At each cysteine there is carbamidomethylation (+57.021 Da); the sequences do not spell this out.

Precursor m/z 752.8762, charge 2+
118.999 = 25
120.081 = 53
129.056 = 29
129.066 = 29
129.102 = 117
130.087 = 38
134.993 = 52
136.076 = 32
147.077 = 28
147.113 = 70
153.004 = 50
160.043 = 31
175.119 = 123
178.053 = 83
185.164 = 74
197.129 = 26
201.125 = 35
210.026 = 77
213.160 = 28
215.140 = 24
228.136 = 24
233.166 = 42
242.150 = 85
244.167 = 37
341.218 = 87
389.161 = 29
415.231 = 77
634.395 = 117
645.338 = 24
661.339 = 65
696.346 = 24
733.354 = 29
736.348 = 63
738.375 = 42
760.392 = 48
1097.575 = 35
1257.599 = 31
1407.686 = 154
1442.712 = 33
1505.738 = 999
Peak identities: none made
First choice: none found

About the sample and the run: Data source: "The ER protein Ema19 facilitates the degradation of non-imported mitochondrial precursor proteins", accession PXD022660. Species in the dataset: Chlamydomonas reinhardtii and Saccharomyces cerevisiae. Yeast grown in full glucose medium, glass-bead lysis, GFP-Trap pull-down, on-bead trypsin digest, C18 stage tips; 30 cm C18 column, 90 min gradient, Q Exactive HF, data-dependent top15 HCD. The protein sample was treated with trypsin for digestion. Acquired on Q Exactive HF. The software merged each recognised isotope cluster into one peak at charge 1.